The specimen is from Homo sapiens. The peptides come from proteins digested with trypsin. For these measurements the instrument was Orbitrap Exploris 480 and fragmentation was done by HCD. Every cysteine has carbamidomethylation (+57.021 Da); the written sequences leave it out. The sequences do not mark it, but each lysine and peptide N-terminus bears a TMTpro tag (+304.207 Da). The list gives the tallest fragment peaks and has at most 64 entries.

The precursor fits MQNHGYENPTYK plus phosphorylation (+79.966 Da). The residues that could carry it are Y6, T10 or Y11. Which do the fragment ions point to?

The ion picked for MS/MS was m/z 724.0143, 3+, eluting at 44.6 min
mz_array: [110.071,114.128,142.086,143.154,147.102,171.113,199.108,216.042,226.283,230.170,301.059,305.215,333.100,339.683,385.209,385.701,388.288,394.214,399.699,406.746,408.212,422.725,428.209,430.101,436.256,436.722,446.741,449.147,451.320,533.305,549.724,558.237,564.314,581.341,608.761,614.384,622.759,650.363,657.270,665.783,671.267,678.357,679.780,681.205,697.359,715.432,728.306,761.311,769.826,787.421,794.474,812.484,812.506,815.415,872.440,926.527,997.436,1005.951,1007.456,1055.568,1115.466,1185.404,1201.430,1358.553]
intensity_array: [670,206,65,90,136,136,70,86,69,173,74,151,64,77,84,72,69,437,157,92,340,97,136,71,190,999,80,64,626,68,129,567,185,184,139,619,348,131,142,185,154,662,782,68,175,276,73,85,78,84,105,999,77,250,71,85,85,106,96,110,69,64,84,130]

It sits on Y6: MQNHGY[Phospho]ENPTYK. Y6, not T10, is consistent with b6++ at 558.237, b8++ at 679.780 and y4+ at 812.484. With the modification on Y6 there is a fit to y2+ at 614.384, b8++ at 679.780 and y4+ at 812.484; with it on Y11 there is not.

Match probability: 0.99
Annotation:
ion	m/z
y4+	812.484
b5++	436.722
b8++	679.780
immonium H	110.071
b3+	678.357
y1+	451.320
y2+	614.384
b6++	558.237
b7++	622.759
b4++	408.212
y3+	715.432
b4+	815.415
b1+	436.256
b2+	564.314
b4-NH3++	399.699
b8-NH3++	671.267
whole tag	305.215
b5-NH3++	428.209
internal PT-CO	171.113
a3+	650.363
b8+	1358.553
b6-NH3++	549.724
y6+	1055.568
y4-H2O+	794.474
y4++	406.746
immonium Y(ph)	216.042
y5+	926.527
a4+	787.421
b10-H2O++	769.826
internal GY[Phospho]	301.059
b9++	728.306
b5+	872.440
internal GY[Phospho]E	430.101
internal PT	199.108
b6+	1115.466